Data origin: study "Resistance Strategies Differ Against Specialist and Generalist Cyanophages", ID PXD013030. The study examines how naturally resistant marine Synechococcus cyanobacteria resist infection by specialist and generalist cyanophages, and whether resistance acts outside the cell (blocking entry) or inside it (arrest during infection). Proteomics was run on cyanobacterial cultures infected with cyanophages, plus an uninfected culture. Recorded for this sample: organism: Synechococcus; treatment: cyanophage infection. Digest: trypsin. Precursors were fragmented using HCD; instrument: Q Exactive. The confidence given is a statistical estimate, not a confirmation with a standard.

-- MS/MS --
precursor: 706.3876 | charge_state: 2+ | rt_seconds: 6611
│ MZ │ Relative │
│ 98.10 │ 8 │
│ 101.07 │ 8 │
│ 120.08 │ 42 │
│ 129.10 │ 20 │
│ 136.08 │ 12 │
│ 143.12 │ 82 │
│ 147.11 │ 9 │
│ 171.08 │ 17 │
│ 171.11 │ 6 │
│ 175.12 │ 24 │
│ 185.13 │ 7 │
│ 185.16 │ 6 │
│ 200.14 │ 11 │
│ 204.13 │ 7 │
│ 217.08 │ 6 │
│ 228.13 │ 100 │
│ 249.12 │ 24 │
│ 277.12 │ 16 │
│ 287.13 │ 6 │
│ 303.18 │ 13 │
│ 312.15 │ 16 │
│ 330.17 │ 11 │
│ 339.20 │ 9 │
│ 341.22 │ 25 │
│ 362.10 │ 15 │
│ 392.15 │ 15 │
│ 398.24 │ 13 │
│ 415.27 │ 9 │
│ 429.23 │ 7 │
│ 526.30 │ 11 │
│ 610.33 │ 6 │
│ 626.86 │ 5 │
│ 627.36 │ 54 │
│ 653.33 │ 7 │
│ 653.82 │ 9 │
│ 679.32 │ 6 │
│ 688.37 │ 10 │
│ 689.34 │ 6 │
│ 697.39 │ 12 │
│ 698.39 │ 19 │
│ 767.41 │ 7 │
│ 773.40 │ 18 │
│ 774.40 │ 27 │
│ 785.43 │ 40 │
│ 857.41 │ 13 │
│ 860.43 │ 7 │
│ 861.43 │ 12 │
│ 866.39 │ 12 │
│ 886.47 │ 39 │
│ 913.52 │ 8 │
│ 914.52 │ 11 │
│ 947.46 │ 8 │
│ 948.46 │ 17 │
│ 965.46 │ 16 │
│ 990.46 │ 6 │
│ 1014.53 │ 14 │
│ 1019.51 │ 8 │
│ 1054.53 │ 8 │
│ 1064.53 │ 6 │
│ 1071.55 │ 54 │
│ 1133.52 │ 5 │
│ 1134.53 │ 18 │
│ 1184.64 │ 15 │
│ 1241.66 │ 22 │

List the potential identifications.
(cam)-IGLGQTSAPNLQR (probable)

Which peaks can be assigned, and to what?
175.12 -> y(1) | 303.18 -> y(2) | 698.39 -> y(6) | 886.47 -> y(8) | 1014.53 -> y(9) | 1071.55 -> y(10) | 1184.64 -> y(11) | 1241.66 -> y(12) | 171.11 -> b(1) | 228.13 -> b(2) | 341.22 -> b(3) | 398.24 -> b(4) | 526.30 -> b(5) | 1054.53 -> y(10)-17 | 767.41 -> b(8)-18 | 143.12 -> a(1) | 200.14 -> a(2) | 697.39 -> parent-18^2+ | 287.13 -> internal-GQT | 101.07 -> imm. Q